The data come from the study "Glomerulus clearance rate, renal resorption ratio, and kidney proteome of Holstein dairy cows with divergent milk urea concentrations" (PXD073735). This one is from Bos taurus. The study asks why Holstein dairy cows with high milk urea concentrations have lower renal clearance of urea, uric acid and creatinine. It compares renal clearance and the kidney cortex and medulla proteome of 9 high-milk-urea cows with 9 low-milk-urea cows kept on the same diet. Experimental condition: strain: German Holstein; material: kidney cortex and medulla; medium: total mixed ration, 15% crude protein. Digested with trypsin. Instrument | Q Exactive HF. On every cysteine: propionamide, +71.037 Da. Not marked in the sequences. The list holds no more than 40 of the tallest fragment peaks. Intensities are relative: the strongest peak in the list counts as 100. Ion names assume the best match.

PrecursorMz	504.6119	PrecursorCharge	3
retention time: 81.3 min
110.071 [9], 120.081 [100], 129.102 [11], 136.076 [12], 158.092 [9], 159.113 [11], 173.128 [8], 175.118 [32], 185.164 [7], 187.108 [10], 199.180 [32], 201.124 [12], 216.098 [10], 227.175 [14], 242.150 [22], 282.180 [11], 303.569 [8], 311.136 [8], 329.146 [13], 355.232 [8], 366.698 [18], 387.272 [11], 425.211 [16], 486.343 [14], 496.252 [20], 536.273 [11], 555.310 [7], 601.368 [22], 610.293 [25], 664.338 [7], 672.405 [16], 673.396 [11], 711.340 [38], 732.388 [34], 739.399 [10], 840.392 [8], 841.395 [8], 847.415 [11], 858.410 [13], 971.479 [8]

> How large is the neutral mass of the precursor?
1510.814 Da [(m/z − 1.00728) × 3].

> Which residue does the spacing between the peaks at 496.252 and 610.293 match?
Gap 114.041: asparagine (N), residue mass 114.043.

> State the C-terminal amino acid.
Arginine (R).

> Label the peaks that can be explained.
175.118	y1+
425.211	y3+
496.252	y4+
610.293	y5+
711.340	y6+
858.410	y7+
971.479	y8+
187.108	b2+
158.092	y1-NH3+
840.392	y7-H2O+
282.180	b3-H2O+
159.113	a2+
173.128	int SI-CO
199.180	int II-CO
201.124	int SI
216.098	int TN
227.175	int II
242.150	int IQ
355.232	int IIQ
120.081	Imm-F
136.076	Imm-Y
841.395	y7-H2O+ isotope

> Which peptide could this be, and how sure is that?
VSIIQLFTNASYR, confident